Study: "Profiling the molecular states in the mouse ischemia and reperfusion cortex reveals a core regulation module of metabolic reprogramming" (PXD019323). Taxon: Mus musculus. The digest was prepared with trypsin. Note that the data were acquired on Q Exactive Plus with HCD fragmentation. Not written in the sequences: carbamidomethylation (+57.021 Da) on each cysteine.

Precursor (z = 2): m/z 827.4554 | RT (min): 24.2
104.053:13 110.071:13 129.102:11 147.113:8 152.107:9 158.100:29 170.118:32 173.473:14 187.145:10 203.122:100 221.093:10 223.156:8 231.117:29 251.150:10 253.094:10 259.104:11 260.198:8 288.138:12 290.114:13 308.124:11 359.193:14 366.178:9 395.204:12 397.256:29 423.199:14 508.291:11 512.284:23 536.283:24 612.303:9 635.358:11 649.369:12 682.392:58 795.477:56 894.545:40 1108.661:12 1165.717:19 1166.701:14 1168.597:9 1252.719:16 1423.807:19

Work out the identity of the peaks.
104.053 imm(M), 110.071 imm(H), 129.102 y1-H2O, 147.113 y1, 203.122 a2, 223.156 int. HI-CO, 231.117 b2, 251.150 int. HI, 253.094 int. DH, 259.104 int. GNS, 260.198 y2, 288.138 b3, 359.193 int. SGK[+86.0368], 366.178 int. IDH, 397.256 y3, 423.199 int. GIDH, 512.284 y4, 682.392 y6, 795.477 y7, 894.545 y8, 1108.661 y9, 1252.719 y11, 1423.807 y13

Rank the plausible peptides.
MVGNSGK[+86.0368]VIGIDHIK (confidence 0.90)

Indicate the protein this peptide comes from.
Protein-L-isoaspartate(D-aspartate) O-methyltransferase (Pcmt1, P23506), residues 99 to 113.

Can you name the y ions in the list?
y1, y2, y3, y4, y6, y7, y8, y9, y11 and y13.

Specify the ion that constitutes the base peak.
What appears at m/z 203.122 is a2, namely the first 2 residues (MV), charge 1+, minus CO.

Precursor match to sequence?
The mass error is +2.6 ppm, as the calculated m/z is 827.4533.